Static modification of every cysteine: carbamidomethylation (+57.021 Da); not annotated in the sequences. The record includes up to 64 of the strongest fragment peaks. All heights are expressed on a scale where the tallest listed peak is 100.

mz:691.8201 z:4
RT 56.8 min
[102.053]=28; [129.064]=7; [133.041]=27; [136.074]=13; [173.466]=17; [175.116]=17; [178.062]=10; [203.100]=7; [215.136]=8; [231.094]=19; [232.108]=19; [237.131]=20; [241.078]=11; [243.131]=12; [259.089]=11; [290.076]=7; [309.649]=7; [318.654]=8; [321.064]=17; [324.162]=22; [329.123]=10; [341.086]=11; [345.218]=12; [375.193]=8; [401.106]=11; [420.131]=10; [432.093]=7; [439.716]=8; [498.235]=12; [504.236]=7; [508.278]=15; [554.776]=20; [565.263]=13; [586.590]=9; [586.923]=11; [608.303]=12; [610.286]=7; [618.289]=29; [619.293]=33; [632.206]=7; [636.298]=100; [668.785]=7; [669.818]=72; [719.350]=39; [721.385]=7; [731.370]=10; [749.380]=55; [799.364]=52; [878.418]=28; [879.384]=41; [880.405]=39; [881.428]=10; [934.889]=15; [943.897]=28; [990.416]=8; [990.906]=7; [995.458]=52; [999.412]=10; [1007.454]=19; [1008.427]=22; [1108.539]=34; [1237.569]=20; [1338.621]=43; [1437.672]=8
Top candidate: VHSPSGALEECCVTEIDEDKYAVR
Confidence: 99%
Elemental formula: C115H182N32O43S2
Precursor error: +1.2 ppm
Stretches of unproven order: V1-H2, P4-G6, D17-K20, A22-V23
Peaks accounted for: 175.12 = y1 | 345.22 = y3 | 508.28 = y4 | 995.46 = y8 | 498.24 = y8^2+ | 1108.54 = y9 | 554.78 = y9^2+ | 619.29 = y10^2+ | 1338.62 = y11 | 669.82 = y11^2+ | 719.35 = y12^2+ | 799.36 = y13^2+ | 879.38 = y14^2+ | 586.59 = y14^3+ | 943.90 = y15^2+ | 1008.43 = y16^2+ | 237.13 = b2 | 324.16 = b3 | 565.26 = b6 | 636.30 = b7 | 318.65 = b7^2+ | 749.38 = b8 | 375.19 = b8^2+ | 878.42 = b9 | 439.72 = b9^2+ | 1007.45 = b10 | 504.24 = b10^2+ | 610.29 = y10-H2O^2+ | 934.89 = y15-H2O^2+ | 999.41 = y16-H2O^2+ | 618.29 = b7-H2O | 309.65 = b7-H2O^2+ | 731.37 = b8-H2O | 608.30 = a7 | 721.39 = a8 | 129.06 = internal GA | 203.10 = internal TE-CO | 215.14 = internal LE-CO | 231.09 = internal TE | 241.08 = internal EE-H2O | 243.13 = internal LE | 259.09 = internal EE | 290.08 = internal EC | 321.06 = internal CC | 420.13 = internal CCV | 102.05 = Imm-E | 133.04 = Imm-C(cam) | 136.07 = Imm-Y | 586.92 = y14^3+ iso1

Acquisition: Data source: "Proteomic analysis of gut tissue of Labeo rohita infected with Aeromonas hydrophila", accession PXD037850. The origin of the sample is Labeo rohita. The digest was prepared with trypsin. Run on Orbitrap Fusion, fragmented with HCD.